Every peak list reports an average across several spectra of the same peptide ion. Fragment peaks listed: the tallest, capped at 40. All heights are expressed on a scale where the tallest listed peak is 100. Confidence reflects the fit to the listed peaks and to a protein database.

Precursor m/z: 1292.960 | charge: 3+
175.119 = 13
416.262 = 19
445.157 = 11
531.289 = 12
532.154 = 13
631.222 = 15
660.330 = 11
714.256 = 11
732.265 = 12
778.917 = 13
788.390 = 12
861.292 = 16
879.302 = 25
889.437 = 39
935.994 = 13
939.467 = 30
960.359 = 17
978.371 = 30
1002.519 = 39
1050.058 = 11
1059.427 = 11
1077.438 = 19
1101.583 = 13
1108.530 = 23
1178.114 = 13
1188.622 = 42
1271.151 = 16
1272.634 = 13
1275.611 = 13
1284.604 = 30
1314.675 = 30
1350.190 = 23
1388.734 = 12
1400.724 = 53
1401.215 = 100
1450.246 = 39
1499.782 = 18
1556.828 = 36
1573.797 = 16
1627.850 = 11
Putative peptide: VDDDGETM[Oxidation]VVTASSVEQNLKDAPASISVITQEDLQR 99%
PTMs: oxidation on M8; Theoretical neutral mass: 3875.8582 Da; Intensity explained: 83%; Backbone bonds with an ion: 23 of 35; Protein: Colicin I receptor (cirA, P17315); Protein positions: 26-61; Taxon: Escherichia coli; Order taken from the database: V1-D4, G5-E6, S14-V15, E16-L19, K20-D21, P23-A24, S25-I26, L34-Q35
Peak identities: 175.119 is y1; 416.262 is y3; 531.289 is y4; 660.330 is y5; 788.390 is y6; 889.437 is y7; 1002.519 is y8; 1101.583 is y9; 1188.622 is y10; 1388.734 is y12; 1556.828 is y14; 778.917 is y14++; 1627.850 is y15; 935.994 is y17++; 1178.114 is y21++; 1271.151 is y23++; 1314.675 is y24++; 1350.190 is y25++; 1400.724 is y26++; 1450.246 is y27++; 1499.782 is y28++; 445.157 is b4; 631.222 is b6; 732.265 is b7; 879.302 is b8; 978.371 is b9; 1077.438 is b10; 714.256 is b7-H2O; 861.292 is b8-H2O; 960.359 is b9-H2O; 1059.427 is b10-H2O; 1401.215 is y26++ isotope

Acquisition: Sample source (organism): Escherichia coli. Fragmentation: HCD.